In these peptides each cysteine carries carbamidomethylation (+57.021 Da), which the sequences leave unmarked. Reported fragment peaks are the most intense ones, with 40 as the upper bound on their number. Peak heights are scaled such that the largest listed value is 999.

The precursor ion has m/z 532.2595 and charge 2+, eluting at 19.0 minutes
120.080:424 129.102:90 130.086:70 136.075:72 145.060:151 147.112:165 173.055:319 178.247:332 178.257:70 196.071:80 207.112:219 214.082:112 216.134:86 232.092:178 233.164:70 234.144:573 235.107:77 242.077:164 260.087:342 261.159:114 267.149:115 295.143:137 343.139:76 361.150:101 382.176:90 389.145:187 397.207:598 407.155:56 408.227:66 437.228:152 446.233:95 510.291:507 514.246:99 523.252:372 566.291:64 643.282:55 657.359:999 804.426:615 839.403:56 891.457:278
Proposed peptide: DGSFFLYSK [confident]
Chemical formula: C51H70N10O15
Theoretical neutral mass: 1062.5022 Da
Error: +2.1 ppm
Intensity explained: 88%
Cleavages seen: 7 of 8
Termini: one end was not made by the enzyme
Order taken from the database: D1-G2
Marked peaks: imm. F at 120.080 | y1-H2O at 129.102 | y1-NH3 at 130.086 | imm. Y at 136.075 | a2 at 145.060 | y1 at 147.112 | b2 at 173.055 | SF-CO internal at 207.112 | y2-H2O at 216.134 | a3 at 232.092 | FL-CO internal at 233.164 | y2 at 234.144 | SF internal at 235.107 | b3-H2O at 242.077 | b3 at 260.087 | FL internal at 261.159 | FF-CO internal at 267.149 | FF internal at 295.143 | SFF internal at 382.176 | b4-H2O at 389.145 | y3 at 397.207 | b4 at 407.155 | FFL internal at 408.227 | y7-H2O++ at 437.228 | y7++ at 446.233 | y4 at 510.291 | prec-H2O++ at 523.252 | y5 at 657.359 | y6 at 804.426 | y7 at 891.457

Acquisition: The sample was sourced from Homo sapiens. Experimental condition: material: blood plasma IgG; clinical group: healthy control. Protein digestion was performed with trypsin. Spectra were recorded on Orbitrap Fusion Lumos using HCD fragmentation.